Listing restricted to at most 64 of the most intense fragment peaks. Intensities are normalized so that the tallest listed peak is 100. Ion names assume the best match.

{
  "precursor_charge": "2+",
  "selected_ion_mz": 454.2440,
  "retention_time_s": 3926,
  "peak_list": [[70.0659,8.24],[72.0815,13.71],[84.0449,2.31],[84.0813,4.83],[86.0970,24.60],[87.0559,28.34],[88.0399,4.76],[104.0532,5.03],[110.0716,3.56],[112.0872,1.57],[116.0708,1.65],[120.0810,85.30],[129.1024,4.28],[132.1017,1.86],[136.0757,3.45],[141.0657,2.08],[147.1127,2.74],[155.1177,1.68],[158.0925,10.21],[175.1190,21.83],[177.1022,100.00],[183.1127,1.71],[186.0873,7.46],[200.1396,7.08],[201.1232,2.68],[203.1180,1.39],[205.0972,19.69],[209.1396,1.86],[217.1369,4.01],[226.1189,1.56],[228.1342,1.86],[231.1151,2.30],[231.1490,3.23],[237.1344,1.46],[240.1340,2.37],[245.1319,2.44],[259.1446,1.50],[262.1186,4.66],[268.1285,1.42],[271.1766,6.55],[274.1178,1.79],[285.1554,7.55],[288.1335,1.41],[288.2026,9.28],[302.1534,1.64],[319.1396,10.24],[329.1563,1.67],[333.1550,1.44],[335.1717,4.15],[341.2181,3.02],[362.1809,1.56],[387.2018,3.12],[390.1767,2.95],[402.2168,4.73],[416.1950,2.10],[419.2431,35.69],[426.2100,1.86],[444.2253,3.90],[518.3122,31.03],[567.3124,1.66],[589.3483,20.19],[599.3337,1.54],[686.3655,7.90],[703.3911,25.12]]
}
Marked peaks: 177.1022 (a2), 120.0810 (Imm-F), 419.2431 (y3), 518.3122 (y4), 87.0559 (Imm-N), 703.3911 (y6), 86.0970 (Imm-L/I), 175.1190 (y1), 589.3483 (y5), 205.0972 (b2), 72.0815 (Imm-V), 319.1396 (b3), 158.0925 (y1-NH3), 288.2026 (y2), 686.3655 (y6-NH3), 285.1554 (int. NAV), 186.0873 (int. NA), 271.1766 (y2-NH3), 104.0532 (Imm-M), 402.2168 (y3-NH3), 262.1186 (int. FN), 217.1369 (int. ML-CO), 390.1767 (b4), 245.1319 (int. ML), 231.1151 (int. VM), 416.1950 (int. NAVM), 302.1534 (int. AVM), 112.0872 (Imm-R-NH3), 362.1809 (a4), 333.1550 (int. FNA)
Suggested sequence: GFNAVMLR [very high, 99%]
Formula: C40H66N12O10S
Theoretical neutral mass: 906.4746 Da
Error: -1.2 ppm
Share of listed intensity explained: 84%
Backbone bonds with an ion: 6 of 7
Precursor neutral mass: 906.473 Da
Residues the ladder does not order: G1-F2

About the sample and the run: Source species: Dicentrarchus labrax. Recorded for this sample: material: liver; time: 85 days of feeding. Cleavage enzyme: trypsin. Source instrument: Q Exactive.